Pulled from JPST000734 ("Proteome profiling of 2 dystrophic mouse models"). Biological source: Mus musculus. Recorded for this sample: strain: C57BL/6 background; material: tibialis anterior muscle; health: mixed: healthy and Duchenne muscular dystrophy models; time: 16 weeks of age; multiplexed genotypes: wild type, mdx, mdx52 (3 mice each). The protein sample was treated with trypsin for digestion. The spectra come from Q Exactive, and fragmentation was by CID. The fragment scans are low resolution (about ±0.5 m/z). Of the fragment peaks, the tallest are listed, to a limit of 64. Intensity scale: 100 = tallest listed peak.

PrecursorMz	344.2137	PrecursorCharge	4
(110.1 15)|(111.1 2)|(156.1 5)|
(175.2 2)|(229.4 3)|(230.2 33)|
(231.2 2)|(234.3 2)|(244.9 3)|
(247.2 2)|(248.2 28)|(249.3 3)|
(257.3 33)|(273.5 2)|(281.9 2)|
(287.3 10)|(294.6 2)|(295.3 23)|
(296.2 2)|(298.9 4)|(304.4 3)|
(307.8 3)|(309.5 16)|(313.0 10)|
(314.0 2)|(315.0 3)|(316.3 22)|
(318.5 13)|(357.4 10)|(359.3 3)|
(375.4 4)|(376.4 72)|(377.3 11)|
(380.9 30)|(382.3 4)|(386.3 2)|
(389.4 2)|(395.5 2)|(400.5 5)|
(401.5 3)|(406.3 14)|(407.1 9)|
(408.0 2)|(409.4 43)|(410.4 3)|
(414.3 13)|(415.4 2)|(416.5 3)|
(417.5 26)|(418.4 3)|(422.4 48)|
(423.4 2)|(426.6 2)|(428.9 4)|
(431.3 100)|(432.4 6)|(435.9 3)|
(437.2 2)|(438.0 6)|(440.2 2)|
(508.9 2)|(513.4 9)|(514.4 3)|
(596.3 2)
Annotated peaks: {"376.4": "y1 +K(+229.16)", "422.4": "b7-H2O^2", "257.3": "y2^2 or b3^2", "431.3": "y6^2 or b7^2", "513.4": "y2 or b3", "110.1": "imm(H)", "377.3": "y1 isotope"}
Proposed sequence: (+229.16)-VPSPPPGHK(+229.16) (45%)
Observed mass: 1372.826 Da